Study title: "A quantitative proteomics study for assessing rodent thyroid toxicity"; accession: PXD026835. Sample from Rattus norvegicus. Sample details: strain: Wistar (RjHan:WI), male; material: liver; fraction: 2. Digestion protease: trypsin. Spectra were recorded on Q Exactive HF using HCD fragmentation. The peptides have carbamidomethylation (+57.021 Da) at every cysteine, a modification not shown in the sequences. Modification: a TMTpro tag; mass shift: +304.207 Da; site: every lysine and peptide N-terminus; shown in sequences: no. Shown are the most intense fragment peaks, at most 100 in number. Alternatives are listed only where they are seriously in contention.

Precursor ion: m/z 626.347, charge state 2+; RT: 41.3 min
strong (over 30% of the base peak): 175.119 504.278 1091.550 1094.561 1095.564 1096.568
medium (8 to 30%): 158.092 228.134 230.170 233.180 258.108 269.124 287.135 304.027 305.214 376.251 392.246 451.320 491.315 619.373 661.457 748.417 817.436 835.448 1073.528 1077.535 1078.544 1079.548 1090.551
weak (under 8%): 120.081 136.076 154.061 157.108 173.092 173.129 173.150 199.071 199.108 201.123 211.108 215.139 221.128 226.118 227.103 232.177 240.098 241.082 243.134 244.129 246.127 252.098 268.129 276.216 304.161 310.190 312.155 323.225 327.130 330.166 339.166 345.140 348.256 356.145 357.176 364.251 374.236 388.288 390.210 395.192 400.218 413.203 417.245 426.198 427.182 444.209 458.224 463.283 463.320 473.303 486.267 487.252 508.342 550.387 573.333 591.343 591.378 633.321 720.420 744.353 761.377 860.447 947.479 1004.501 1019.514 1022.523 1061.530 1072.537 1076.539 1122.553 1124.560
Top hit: SVSAADIER (prob. 99%)
Elemental formula: C46[13C]7H91N13[15N]2O19
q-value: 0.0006
Protein's organism: Rattus norvegicus
Order not fixed by the main ion series: S3-A5
Peak identities: y1 175.119, b2 491.315, cleaved tag 305.214, b1 392.246, y1-17 158.092, b6 835.448, int AAD 258.108, b6-18 817.436, y2-17 287.135, y8 860.447, y2 304.161, y3 417.245, int SAAD 345.140, a1 364.251, y3-17 400.218, y7 761.377, a2 463.320, y1-18 157.108, y7-17 744.353, b5 720.420, b2-18 473.303